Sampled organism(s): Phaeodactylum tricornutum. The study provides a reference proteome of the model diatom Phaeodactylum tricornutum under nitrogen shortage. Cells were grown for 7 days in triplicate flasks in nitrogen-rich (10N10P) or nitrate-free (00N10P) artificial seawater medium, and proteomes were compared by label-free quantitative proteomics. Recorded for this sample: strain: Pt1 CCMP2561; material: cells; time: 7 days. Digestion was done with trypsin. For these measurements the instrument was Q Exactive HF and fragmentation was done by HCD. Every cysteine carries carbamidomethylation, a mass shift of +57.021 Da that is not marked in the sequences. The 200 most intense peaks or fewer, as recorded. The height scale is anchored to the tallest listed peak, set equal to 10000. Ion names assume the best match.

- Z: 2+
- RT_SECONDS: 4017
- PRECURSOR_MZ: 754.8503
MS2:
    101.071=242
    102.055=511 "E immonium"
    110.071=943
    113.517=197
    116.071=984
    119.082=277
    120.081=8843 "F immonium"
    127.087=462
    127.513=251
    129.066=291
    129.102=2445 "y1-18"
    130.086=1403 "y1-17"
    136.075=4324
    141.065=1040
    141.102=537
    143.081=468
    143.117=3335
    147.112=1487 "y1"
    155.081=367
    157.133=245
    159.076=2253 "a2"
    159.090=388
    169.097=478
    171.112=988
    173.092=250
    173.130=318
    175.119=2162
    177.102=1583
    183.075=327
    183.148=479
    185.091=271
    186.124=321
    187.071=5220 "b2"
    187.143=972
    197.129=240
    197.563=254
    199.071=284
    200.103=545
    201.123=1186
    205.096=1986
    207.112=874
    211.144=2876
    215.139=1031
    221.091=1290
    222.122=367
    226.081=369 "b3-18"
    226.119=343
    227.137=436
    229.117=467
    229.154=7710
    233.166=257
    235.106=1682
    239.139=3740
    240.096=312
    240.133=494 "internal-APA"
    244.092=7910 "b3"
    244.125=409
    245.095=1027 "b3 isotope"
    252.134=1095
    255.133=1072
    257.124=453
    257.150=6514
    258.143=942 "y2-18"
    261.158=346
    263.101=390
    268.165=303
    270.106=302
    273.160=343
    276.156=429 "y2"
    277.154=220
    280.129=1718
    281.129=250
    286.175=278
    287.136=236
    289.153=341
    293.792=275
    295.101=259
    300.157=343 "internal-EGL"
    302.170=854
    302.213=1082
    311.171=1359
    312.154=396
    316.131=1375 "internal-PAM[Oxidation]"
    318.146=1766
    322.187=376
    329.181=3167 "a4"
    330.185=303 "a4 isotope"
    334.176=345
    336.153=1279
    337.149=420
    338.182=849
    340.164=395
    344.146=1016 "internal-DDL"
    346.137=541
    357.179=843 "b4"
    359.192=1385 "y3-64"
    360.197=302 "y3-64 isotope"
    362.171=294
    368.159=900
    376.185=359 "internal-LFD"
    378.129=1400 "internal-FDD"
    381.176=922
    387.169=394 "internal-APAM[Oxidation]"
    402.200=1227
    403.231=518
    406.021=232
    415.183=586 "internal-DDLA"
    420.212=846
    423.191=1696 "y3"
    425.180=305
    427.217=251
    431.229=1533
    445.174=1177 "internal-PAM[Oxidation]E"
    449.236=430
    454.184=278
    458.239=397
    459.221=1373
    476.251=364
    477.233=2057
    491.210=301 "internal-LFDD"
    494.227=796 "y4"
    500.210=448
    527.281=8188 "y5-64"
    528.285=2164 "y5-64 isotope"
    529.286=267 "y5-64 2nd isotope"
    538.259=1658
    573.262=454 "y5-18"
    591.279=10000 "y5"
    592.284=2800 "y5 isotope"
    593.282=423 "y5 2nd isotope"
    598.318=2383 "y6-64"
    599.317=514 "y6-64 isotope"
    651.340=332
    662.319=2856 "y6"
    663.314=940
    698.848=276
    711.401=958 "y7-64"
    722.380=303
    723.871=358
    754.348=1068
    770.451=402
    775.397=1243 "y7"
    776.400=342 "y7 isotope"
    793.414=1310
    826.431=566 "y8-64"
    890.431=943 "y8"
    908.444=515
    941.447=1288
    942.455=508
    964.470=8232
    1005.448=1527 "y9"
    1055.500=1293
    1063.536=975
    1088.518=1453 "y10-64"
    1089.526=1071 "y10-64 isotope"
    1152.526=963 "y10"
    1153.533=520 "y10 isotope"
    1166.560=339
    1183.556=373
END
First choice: GEGLFDDLAPAM[Oxidation]EK
Match confidence: very strong, 99%
Chemical formula: C65H101N15O24S | Theoretical neutral mass: 1507.6865 Da | Precursor error: -0.3 ppm | Bonds covered: 12 of 13 | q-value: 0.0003 | Protein match: Uncharacterized protein (PHATRDRAFT_47811, B7G500) | Observed mass: 1507.686 Da